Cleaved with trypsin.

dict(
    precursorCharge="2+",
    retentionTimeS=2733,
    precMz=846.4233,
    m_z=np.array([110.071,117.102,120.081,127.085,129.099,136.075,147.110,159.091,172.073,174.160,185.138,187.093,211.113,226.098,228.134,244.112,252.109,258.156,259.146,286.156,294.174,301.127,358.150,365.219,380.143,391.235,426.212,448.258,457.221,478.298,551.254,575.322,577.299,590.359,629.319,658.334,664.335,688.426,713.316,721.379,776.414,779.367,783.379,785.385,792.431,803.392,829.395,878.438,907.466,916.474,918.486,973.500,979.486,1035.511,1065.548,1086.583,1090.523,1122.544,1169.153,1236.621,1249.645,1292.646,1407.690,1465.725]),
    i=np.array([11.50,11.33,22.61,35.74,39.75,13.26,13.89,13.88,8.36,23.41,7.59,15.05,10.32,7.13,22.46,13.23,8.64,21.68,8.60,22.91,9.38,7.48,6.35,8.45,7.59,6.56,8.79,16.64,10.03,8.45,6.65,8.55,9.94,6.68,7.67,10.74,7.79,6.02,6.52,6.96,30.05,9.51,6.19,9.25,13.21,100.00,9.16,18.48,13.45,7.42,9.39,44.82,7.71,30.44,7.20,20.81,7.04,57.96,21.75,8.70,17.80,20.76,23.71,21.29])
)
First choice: VWNGLSGADANELAFK, probability 0.99
Chemical formula: C76H114N20O24
Calculated monoisotopic mass: 1690.8315 Da
Backbone bonds with an ion: 11 of 15
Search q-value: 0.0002
Measured neutral mass: 1690.832 Da
Interpreted peaks:
- 120.081: Imm-F
- 147.110: y1
- 159.091: Imm-W
- 258.156: a2
- 286.156: b2
- 358.150: internal-WNG
- 365.219: y3
- 457.221: b4
- 478.298: y4
- 721.379: y6
- 785.385: b8
- 792.431: y7
- 907.466: y8
- 1035.511: y10
- 1122.544: y11
- 1292.646: y13